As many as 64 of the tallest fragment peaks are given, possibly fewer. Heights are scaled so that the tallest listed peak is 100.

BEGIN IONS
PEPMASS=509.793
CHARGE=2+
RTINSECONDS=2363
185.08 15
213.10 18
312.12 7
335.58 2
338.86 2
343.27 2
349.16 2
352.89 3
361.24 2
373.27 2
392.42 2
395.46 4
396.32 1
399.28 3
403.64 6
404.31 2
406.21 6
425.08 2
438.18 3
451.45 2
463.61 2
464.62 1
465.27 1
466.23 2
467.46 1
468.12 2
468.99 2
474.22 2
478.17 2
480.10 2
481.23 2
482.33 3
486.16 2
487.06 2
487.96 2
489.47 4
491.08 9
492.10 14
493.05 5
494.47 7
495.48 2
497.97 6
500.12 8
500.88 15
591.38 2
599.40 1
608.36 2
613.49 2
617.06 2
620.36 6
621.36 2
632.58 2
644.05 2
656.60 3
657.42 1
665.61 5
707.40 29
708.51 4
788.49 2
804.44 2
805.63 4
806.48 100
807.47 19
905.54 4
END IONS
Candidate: IVVSLTGSDK
Confidence: 0.99
Explained intensity: 64% | Cleavages seen: 6 of 9 | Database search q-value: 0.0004 | From protein: Isoleucine--tRNA ligase (ileS, A0A1M6B3W7) | Protein's organism: Butyrivibrio fibrisolvens | Observed mass: 1017.571 Da
Matched peaks: 349.16: y3, 406.21: y4, 620.36: y6, 707.40: y7, 806.48: y8, 905.54: y9, 213.10: b2, 312.12: b3, 399.28: b4, 494.47: b5-H2O, 185.08: a2, 500.88: precursor-H2O^2, 495.48: b5-H2O 13C, 621.36: y6 13C, 708.51: y7 13C, 807.47: y8 13C

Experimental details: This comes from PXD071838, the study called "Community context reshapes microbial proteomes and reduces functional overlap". Proteins were proteolysed with trypsin. MS2 fragmentation method: CID. Fragment tolerance: 0.5 m/z.